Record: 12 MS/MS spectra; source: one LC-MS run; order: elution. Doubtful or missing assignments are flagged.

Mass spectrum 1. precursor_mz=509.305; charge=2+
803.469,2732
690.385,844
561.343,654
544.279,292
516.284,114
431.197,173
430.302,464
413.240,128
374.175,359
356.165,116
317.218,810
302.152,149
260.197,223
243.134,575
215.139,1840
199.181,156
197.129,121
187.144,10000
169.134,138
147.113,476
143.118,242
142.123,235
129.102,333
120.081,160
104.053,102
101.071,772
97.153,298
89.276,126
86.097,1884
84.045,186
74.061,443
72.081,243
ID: no peptide assigned

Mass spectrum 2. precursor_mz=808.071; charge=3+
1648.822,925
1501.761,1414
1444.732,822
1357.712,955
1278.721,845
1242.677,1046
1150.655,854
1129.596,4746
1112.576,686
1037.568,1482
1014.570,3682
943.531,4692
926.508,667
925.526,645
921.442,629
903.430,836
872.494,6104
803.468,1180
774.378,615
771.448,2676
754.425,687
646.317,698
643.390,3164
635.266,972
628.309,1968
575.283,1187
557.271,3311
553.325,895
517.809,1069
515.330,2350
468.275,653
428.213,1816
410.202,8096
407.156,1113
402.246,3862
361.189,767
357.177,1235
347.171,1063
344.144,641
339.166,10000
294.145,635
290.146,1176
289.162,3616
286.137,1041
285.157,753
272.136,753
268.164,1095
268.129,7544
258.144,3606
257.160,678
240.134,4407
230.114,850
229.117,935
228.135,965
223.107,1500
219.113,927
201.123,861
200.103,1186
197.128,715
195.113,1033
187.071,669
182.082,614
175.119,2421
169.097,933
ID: E(+57.02)VAAFAQFGSDLDAATQQLLNR (0.50); alternatively (+57.02)-EVAAFAQFGSDLDAATQQLLNR (0.30)
Fragment annotation (first sequence):
175.119,y1
289.162,y2
402.246,y3
515.330,y4
643.390,y5
771.448,y6
872.494,y7
943.531,y8
1014.570,y9
1129.596,y10
1242.677,y11
1357.712,y12
1444.732,y13
1501.761,y14
1648.822,y15
286.137,b2
357.177,b3
428.213,b4
575.283,b5
646.317,b6
774.378,b7
921.442,b8
272.136,y2-NH3
754.425,y6-NH3
925.526,y8-H2O
926.508,y8-NH3
1112.576,y10-NH3
268.129,b2-H2O
339.166,b3-H2O
410.202,b4-H2O
557.271,b5-H2O
628.309,b6-H2O
903.430,b8-H2O
258.144,a2
187.071,int(DA)
200.103,int(AQ)
201.123,int(DL-CO)
219.113,int(AF)
228.135,int(LN)
229.117,int(DL)
230.114,int(TQ)
344.144,int(DLD)
347.171,int(FAQ)
361.189,int(AAFA)
407.156,int(FGSD)

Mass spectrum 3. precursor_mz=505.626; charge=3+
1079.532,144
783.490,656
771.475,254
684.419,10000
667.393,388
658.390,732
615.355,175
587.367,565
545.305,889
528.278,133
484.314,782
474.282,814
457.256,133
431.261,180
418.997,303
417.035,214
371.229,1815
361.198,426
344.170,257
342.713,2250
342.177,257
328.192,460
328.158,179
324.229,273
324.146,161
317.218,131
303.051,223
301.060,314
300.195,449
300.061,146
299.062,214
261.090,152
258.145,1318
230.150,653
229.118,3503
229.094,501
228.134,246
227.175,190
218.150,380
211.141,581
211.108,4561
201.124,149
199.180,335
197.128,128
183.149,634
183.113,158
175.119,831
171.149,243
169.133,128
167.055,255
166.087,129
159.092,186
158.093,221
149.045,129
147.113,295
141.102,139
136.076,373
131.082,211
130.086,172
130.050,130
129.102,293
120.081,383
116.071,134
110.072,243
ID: (+57.02)-TVLIMELINNVAK (0.70)
Fragment annotation:
147.113,y1
218.150,y2
317.218,y3
431.261,y4
545.305,y5
658.390,y6
771.475,y7
258.145,b2
371.229,b3
484.314,b4
615.355,b5
129.102,y1-H2O
130.086,y1-NH3
201.124,y2-NH3
300.195,y3-NH3
528.278,y5-NH3
131.082,a1
230.150,a2
342.177,int(INN)

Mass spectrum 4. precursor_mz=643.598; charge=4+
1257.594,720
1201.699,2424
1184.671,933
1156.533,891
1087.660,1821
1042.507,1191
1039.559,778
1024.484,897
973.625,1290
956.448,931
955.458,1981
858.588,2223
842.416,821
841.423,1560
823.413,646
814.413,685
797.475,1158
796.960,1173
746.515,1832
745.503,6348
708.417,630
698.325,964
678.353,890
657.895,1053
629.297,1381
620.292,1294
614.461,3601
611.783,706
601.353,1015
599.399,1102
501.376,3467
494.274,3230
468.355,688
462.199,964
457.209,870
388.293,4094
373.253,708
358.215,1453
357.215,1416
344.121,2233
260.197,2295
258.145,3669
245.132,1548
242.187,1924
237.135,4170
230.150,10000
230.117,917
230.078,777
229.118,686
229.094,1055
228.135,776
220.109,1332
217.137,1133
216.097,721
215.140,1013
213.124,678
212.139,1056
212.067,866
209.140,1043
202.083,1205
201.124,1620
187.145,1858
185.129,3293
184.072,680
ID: (+57.02)-SIVHPSYNSNTLNNDIMLIKLK (0.70)
Fragment annotation:
260.197,y2
388.293,y3
501.376,y4
614.461,y5
745.503,y6
373.253,y6 2+
858.588,y7
973.625,y8
1087.660,y9
1201.699,y10
601.353,y10 2+
657.895,y11 2+
708.417,y12 2+
1039.559,y18 2+
258.145,b2
357.215,b3
494.274,b4
678.353,b6
841.423,b7
955.458,b8
1042.507,b9
1156.533,b10
1257.594,b11
629.297,b11 2+
242.187,y2-H2O
1184.671,y10-NH3
823.413,b7-H2O
1024.484,b9-H2O
620.292,b11-H2O 2+
230.150,a2
184.072,int(NS-H2O)
187.145,int(TL-CO)
201.124,int(DI-CO)
202.083,int(NS)
209.140,int(VH-CO)
215.140,int(TL)
216.097,int(NT)
217.137,int(IM-CO)
228.135,int(LN)
229.094,int(NN)
229.118,int(DI)
230.078,int(ND)
237.135,int(VH)
245.132,int(IM)
344.121,int(NND)
358.215,int(IML)
462.199,int(PSYN)
468.355,int(LIKL)

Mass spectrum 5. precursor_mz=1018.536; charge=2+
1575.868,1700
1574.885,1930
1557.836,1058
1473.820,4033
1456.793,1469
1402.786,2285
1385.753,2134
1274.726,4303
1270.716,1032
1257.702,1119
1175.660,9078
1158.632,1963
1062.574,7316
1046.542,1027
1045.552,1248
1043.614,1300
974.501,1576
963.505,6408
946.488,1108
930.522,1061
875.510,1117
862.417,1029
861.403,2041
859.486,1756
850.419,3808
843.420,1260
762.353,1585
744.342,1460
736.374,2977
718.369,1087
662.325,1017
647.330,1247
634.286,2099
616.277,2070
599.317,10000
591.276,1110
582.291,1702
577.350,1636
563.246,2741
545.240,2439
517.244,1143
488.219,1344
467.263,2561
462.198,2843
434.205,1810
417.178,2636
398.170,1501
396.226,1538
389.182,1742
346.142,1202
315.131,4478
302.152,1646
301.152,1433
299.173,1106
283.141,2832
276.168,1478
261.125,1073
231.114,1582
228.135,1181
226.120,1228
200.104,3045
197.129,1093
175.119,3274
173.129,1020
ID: GAADFTAQVIVLNHPGQIAN (0.99)
Share of listed intensity explained: 72%
Residues the ladder does not order: G1-A3, P15-N20
Fragment annotation:
599.317,y6
736.374,y7
850.419,y8
963.505,y9
1062.574,y10
1175.660,y11
1274.726,y12
1402.786,y13
1473.820,y14
1574.885,y15
200.104,b3
315.131,b4
462.198,b5
563.246,b6
634.286,b7
762.353,b8
861.403,b9
974.501,b10
299.173,y3-H2O
582.291,y6-NH3
946.488,y9-NH3
1045.552,y10-NH3
1158.632,y11-NH3
1257.702,y12-NH3
1385.753,y13-NH3
1456.793,y14-NH3
1557.836,y15-NH3
545.240,b6-H2O
616.277,b7-H2O
744.342,b8-H2O
434.205,a5
228.135,int(QV)
283.141,int(PGQ)
301.152,int(TAQ)
396.226,int(PGQI)
467.263,int(PGQIA)

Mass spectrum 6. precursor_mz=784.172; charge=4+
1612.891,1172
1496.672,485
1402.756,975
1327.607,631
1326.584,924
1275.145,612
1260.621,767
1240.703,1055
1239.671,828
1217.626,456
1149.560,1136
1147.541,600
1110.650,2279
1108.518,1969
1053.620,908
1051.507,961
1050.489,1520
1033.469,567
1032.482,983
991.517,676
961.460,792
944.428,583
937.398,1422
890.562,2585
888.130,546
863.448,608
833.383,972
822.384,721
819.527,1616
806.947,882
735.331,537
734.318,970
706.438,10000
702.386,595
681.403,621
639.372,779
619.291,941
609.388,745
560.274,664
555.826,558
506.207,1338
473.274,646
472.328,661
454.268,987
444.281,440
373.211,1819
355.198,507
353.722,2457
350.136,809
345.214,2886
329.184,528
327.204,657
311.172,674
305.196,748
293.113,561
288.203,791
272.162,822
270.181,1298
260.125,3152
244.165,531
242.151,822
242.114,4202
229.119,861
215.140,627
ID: TTGIVLDSGD(-18.01)GVSHTVPIYEGYALPHAILR (0.40); alternatively TTGIVLD(-18.01)SGDGVSHTVPIYEGYALPHAILR (0.10); alternatively TTGIVLDSGDGVS(-18.01)HTVPIYEGYALPHAILR (0.10); alternatively TTGIVLDS(-18.01)GDGVSHTVPIYEGYALPHAILR (0.10)
Fragment annotation (first sequence):
288.203,y2
472.328,y4
609.388,y5
305.196,y5 2+
706.438,y6
353.722,y6 2+
819.527,y7
890.562,y8
1053.620,y9
1110.650,y10
555.826,y10 2+
1239.671,y11
1402.756,y12
1612.891,y14
806.947,y14 2+
1217.626,y23 2+
1275.145,y24 2+
888.130,y25 3+
260.125,b3
373.211,b4
345.214,y6-NH3 2+
242.114,b3-H2O
355.198,b4-H2O
454.268,b5-H2O
229.119,int(LD)
270.181,int(GIV)
272.162,int(TGI)
293.113,int(YE)
350.136,int(YEG)
473.274,int(VPIY)
560.274,int(PIYEG)

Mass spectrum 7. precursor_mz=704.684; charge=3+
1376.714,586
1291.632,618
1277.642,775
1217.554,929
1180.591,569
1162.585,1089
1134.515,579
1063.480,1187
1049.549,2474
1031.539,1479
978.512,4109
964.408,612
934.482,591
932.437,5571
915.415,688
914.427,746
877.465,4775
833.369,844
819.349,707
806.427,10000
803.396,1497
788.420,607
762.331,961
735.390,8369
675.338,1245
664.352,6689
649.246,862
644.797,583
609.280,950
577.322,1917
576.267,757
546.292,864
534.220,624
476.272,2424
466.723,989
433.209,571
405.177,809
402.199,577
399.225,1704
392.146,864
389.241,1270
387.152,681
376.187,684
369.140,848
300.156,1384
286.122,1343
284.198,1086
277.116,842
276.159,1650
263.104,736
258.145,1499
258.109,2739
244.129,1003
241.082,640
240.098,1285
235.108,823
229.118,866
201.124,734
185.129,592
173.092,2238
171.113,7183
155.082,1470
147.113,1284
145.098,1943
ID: VALDFEQEMATAAASTSLEK (0.99)
Share of listed intensity explained: 89%
Residues the ladder does not order: V1-A2
Fragment annotation:
147.113,y1
276.159,y2
389.241,y3
476.272,y4
577.322,y5
664.352,y6
735.390,y7
806.427,y8
877.465,y9
978.512,y10
1049.549,y11
1180.591,y12
171.113,b2
284.198,b3
399.225,b4
546.292,b5
675.338,b6
803.396,b7
932.437,b8
1063.480,b9
1134.515,b10
258.145,y2-H2O
788.420,y8-H2O
1031.539,y11-H2O
1162.585,y12-H2O
1291.632,y13-H2O
914.427,b8-H2O
915.415,b8-NH3
1217.554,b11-H2O
145.098,int(AT-CO)
155.082,int(AT-H2O)
173.092,int(AT)
185.129,int(AL)
201.124,int(SL)
229.118,int(LD)
235.108,int(DF-CO)
240.098,int(EQ-H2O)
244.129,int(ATA)
258.109,int(EQ)
263.104,int(DF)
277.116,int(FE)
300.156,int(ALD)
369.140,int(EQE-H2O)
376.187,int(LDF)
387.152,int(EQE)
392.146,int(DFE)
405.177,int(FEQ)
534.220,int(FEQE)

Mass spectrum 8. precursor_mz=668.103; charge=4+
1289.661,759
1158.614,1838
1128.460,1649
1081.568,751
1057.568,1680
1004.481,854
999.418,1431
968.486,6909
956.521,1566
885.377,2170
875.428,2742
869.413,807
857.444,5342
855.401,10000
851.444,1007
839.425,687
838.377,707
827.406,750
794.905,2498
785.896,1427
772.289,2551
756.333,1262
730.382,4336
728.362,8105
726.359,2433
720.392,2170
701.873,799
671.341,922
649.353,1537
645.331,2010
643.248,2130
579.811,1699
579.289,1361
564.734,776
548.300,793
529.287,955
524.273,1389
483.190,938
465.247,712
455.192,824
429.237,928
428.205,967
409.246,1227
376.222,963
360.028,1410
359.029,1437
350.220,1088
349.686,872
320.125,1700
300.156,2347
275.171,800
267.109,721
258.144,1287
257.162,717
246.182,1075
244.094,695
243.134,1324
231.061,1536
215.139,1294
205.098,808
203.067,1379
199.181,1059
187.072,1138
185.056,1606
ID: VIHDNFEIVEGLM(+15.99)TTVHAVTATQK (0.35)
Fragment annotation:
275.171,y2
376.222,y3
548.300,y5
851.444,y16 2+
857.444,y23 3+
350.220,b3
465.247,b4
579.289,b5
726.359,b6
855.401,b7
428.205,b7 2+
968.486,b8
257.162,y2-H2O
258.144,y2-NH3
838.377,b7-NH3
827.406,a7
300.156,int(EGL)

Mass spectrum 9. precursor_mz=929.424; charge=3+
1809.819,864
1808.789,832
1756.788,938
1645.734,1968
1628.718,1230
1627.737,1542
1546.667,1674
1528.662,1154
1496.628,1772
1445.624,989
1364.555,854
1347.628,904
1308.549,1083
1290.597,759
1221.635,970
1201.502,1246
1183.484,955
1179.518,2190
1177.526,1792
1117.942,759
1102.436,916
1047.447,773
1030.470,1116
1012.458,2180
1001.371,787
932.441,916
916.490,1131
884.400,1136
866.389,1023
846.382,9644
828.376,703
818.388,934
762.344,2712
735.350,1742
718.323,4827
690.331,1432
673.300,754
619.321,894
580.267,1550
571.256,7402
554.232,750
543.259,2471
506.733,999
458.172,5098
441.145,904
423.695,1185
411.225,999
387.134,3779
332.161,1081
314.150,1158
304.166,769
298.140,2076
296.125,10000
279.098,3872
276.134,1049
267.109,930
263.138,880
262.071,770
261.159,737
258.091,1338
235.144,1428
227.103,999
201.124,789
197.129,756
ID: C(+57.02)PEALFQPSFLGMESC(+57.02)GIHETVYN (0.99)
Share of listed intensity explained: 71%
Residues the ladder does not order: C1-P2, P8-S9, S15-C16, G17-I18, H19-V22, Y23-N24
Fragment annotation:
296.125,y2
762.344,y6
932.441,y8
1179.518,y10
1308.549,y11
1496.628,y13
1756.788,y15
258.091,b2
387.134,b3
458.172,b4
571.256,b5
718.323,b6
846.382,b7
1030.470,b9
1177.526,b10
1347.628,b12
279.098,y2-NH3
828.376,b7-H2O
1012.458,b9-H2O
543.259,a5
690.331,a6
818.388,a7
201.124,int(TV)
227.103,int(PE)
235.144,int(VY-CO)
261.159,int(LF)
263.138,int(VY)
267.109,int(HE)
276.134,int(FQ)
298.140,int(PEA)
314.150,int(PSF-H2O)
332.161,int(PSF)
411.225,int(PEAL)

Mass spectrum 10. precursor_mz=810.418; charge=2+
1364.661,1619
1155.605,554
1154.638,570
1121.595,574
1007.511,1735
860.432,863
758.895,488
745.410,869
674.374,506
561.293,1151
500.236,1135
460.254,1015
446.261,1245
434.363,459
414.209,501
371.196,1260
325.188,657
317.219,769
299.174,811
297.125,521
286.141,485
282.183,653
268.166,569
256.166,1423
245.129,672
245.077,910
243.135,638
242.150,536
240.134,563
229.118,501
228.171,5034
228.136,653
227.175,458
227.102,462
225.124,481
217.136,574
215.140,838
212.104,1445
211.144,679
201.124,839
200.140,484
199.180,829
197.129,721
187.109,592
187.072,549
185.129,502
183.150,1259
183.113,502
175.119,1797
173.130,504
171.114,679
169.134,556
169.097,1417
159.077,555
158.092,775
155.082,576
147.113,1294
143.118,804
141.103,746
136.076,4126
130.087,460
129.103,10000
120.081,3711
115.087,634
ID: (+57.02)-VVDEIFDAIDEGLK (0.70)
Fragment annotation:
147.113,y1
317.219,y3
446.261,y4
561.293,y5
674.374,y6
745.410,y7
860.432,y8
1007.511,y9
1364.661,y12
256.166,b2
371.196,b3
500.236,b4
130.087,y1-NH3
129.103,a1
228.171,a2
143.118,int(GL-CO)
159.077,int(DA-CO)
171.114,int(GL)
185.129,int(AI)
187.072,int(DA)
201.124,int(ID-CO)
215.140,int(EI-CO)
225.124,int(EI-H2O)
229.118,int(ID)
243.135,int(EI)
245.077,int(DE)
120.081,immonium F

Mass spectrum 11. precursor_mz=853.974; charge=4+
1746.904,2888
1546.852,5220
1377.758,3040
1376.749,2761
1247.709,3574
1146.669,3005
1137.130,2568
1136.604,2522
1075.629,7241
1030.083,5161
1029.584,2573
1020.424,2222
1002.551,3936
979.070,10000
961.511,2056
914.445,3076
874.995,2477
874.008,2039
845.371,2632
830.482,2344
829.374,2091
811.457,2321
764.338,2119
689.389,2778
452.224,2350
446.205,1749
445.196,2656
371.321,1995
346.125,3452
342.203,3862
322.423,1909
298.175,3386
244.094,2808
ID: SEEVQDLLLLDVTPLSLGIETAGGVMTTLIKR isolated at M+1 (0.90)
Share of listed intensity explained: 63%
Residues the ladder does not order: S1-E3, Q5-L8, L9-V12, P14-L15, G18-I19, G23-R32
Fragment annotation:
1075.629,y10
1146.669,y11
1247.709,y12
1376.749,y13
1546.852,y15
830.482,y16 2+
874.008,y17 2+
979.070,y19 2+
1029.584,y20 2+
346.125,b3
445.196,b4
914.445,b8
244.094,int(QD)
298.175,int(VTP)
342.203,int(DLL)
1030.083,y20 2+ iso1
1377.758,y13 iso1

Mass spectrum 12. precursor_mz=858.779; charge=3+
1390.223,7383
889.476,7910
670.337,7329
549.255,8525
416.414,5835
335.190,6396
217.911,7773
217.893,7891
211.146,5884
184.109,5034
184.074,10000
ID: GVPQIEVTFEIDAN(+0.98)GILQVSAEDK isolated at M+1 (0.40); alternatively GVPQIEVTFEIDANGILQVSAEDK isolated at M+2 (0.15)
Fragment annotation (first sequence):
549.255,y5
889.476,y8

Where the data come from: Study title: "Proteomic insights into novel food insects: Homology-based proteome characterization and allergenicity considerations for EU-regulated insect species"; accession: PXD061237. Six edible insect species were profiled by nanoflow LC-MS/MS to build homology-based protein databases and detect allergens. The design compares species rather than treatments. Conditions of this sample: material: dried whole insect powder. Protein cleavage by trypsin. Note that the instrument was Q Exactive HF.